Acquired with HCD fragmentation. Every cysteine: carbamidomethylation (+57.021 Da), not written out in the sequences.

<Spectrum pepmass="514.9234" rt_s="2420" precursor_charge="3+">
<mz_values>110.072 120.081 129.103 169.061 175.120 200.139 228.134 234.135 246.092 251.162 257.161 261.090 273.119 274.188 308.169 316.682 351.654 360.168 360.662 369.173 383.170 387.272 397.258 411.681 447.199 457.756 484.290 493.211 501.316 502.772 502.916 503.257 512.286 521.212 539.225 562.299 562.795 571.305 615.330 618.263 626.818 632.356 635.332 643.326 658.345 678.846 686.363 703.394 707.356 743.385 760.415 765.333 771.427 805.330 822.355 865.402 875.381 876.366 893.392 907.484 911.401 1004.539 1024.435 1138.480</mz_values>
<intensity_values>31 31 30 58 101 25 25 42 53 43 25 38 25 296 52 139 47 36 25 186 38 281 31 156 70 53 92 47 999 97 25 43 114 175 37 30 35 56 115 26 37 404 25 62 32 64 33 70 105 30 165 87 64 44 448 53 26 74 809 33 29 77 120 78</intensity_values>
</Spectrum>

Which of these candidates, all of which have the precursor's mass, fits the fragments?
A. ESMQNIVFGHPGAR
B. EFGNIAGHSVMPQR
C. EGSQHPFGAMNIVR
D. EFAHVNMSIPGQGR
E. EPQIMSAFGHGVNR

C, peptide EGSQHPFGAMNIVR.

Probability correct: 99%
Fragment ions: 175.120 is y1, 274.188 is y2, 387.272 is y3, 501.316 is y4, 251.162 is y4^2, 632.356 is y5, 316.682 is y5^2, 703.394 is y6, 760.415 is y7, 907.484 is y8, 1004.539 is y9, 502.772 is y9^2, 571.305 is y10^2, 635.332 is y11^2, 678.846 is y12^2, 707.356 is y13^2, 539.225 is b5, 911.401 is b9, 257.161 is y2-NH3, 484.290 is y4-NH3, 615.330 is y5-NH3, 308.169 is y5-NH3^2, 686.363 is y6-NH3, 743.385 is y7-NH3, 562.795 is y10-NH3^2, 626.818 is y11-NH3^2, 169.061 is b2-H2O, 521.212 is b5-H2O, 618.263 is b6-H2O, 765.333 is b7-H2O, 383.170 is b7-H2O^2, 822.355 is b8-H2O, 411.681 is b8-H2O^2, 893.392 is b9-H2O, 447.199 is b9-H2O^2, 1024.435 is b10-H2O, 1138.480 is b11-H2O, 200.139 is internal-NI-CO, 228.134 is internal-NI, 246.092 is internal-MN, 273.119 is internal-GSQ, 110.072 is H immonium, 120.081 is F immonium